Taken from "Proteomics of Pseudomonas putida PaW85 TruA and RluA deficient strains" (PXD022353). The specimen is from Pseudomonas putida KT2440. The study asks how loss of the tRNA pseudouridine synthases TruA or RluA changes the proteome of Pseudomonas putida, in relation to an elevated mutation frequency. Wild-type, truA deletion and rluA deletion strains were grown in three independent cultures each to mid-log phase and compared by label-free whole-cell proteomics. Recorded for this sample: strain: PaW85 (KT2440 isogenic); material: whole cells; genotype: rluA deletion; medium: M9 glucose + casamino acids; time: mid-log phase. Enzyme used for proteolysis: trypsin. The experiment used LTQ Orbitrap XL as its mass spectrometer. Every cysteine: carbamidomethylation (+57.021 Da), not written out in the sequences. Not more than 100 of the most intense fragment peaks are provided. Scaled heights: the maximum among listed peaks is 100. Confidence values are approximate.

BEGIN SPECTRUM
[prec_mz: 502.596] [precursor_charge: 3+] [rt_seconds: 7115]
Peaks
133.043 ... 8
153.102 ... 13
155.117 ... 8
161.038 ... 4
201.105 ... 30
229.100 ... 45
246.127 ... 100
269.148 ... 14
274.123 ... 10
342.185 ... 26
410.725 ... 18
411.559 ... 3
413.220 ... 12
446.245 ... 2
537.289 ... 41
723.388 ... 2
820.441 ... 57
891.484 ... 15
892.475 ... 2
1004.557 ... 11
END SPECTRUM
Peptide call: CLPMLAPSVPHQR - 0.99
Modifications: only the fixed ones; Molecular formula: C65H108N20O17S2; Calculated mass: 1504.7643 Da; Bond coverage: 6 of 12; Protein: 6-phosphogluconolactonase (pgl, Q88P30); Residues whose order the peaks leave open: C1-L2, P3-M4, S8-V9, P10-R13
Matched peaks: {"133.04": "a1", "201.11": "internal PM-CO", "229.10": "internal PM", "246.13": "a2", "269.15": "y4²⁺", "274.12": "b2", "342.19": "internal LPM", "410.73": "y7²⁺", "411.56": "y11³⁺", "413.22": "internal PMLA", "446.25": "y8²⁺", "537.29": "y4", "723.39": "y6", "820.44": "y7", "891.48": "y8", "1004.56": "y9"}